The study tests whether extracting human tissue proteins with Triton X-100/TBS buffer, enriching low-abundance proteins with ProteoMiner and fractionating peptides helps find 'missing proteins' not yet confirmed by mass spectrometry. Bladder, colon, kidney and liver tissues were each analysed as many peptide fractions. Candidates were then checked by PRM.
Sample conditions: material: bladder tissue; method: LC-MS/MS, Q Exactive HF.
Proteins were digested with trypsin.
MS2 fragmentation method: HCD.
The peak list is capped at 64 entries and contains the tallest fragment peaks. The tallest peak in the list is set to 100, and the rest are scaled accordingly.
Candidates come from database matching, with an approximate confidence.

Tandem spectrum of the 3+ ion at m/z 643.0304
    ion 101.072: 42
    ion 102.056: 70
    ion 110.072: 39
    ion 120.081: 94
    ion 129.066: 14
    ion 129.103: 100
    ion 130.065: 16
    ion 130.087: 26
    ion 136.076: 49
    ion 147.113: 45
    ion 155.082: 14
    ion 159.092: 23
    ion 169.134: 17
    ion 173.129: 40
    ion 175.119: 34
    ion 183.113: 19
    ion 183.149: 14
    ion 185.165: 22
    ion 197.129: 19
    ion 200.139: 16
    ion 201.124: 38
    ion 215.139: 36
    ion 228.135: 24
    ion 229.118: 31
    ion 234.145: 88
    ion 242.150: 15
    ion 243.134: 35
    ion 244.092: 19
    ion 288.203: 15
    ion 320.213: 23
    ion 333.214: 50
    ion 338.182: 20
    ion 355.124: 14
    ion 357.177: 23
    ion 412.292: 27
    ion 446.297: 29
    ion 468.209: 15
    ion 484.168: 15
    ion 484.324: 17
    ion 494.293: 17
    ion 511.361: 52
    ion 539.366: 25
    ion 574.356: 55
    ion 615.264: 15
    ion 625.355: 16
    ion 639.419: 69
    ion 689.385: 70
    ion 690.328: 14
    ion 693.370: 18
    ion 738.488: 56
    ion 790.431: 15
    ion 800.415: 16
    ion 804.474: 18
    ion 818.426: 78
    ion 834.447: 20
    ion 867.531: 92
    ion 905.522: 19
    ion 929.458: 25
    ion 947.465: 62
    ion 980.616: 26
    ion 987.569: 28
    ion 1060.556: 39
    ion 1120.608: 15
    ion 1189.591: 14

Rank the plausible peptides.
KLGLVQVELEEDGALVSK
Reliability: 0.99

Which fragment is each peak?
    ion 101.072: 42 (immonium Q)
    ion 102.056: 70 (immonium E)
    ion 110.072: 39 (?)
    ion 120.081: 94 (?)
    ion 129.066: 14 (internal-GA)
    ion 129.103: 100 (y1-H2O)
    ion 130.065: 16 (?)
    ion 130.087: 26 (y1-NH3)
    ion 136.076: 49 (?)
    ion 147.113: 45 (y1)
    ion 155.082: 14 (?)
    ion 159.092: 23 (?)
    ion 169.134: 17 (?)
    ion 173.129: 40 (?)
    ion 175.119: 34 (?)
    ion 183.113: 19 (?)
    ion 183.149: 14 (?)
    ion 185.165: 22 (?)
    ion 197.129: 19 (?)
    ion 200.139: 16 (internal-VQ-CO)
    ion 201.124: 38 (internal-VE-CO)
    ion 215.139: 36 (y4-NH3^2)
    ion 228.135: 24 (internal-VQ)
    ion 229.118: 31 (internal-VE)
    ion 234.145: 88 (y2)
    ion 242.150: 15 (internal-GAL)
    ion 243.134: 35 (internal-EL)
    ion 244.092: 19 (internal-DGA)
    ion 288.203: 15 (?)
    ion 320.213: 23 (b6^2)
    ion 333.214: 50 (y3)
    ion 338.182: 20 (?)
    ion 355.124: 14 (?)
    ion 357.177: 23 (internal-QVE)
    ion 412.292: 27 (b4)
    ion 446.297: 29 (y4)
    ion 468.209: 15 (?)
    ion 484.168: 15 (?)
    ion 484.324: 17 (?)
    ion 494.293: 17 (?)
    ion 511.361: 52 (b5)
    ion 539.366: 25 (?)
    ion 574.356: 55 (y6)
    ion 615.264: 15 (?)
    ion 625.355: 16 (?)
    ion 639.419: 69 (b6)
    ion 689.385: 70 (y7)
    ion 690.328: 14 (?)
    ion 693.370: 18 (?)
    ion 738.488: 56 (b7)
    ion 790.431: 15 (?)
    ion 800.415: 16 (y8-H2O)
    ion 804.474: 18 (?)
    ion 818.426: 78 (y8)
    ion 834.447: 20 (y16-H2O^2)
    ion 867.531: 92 (b8)
    ion 905.522: 19 (?)
    ion 929.458: 25 (y9-H2O)
    ion 947.465: 62 (y9)
    ion 980.616: 26 (b9)
    ion 987.569: 28 (?)
    ion 1060.556: 39 (y10)
    ion 1120.608: 15 (?)
    ion 1189.591: 14 (y11)

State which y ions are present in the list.
y1, y2, y3, y4, y6, y7, y8, y9, y10 and y11.

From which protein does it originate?
Protein adenylyltransferase SelO, mitochondrial (SELENOO, Q9BVL4), residues 425 to 442.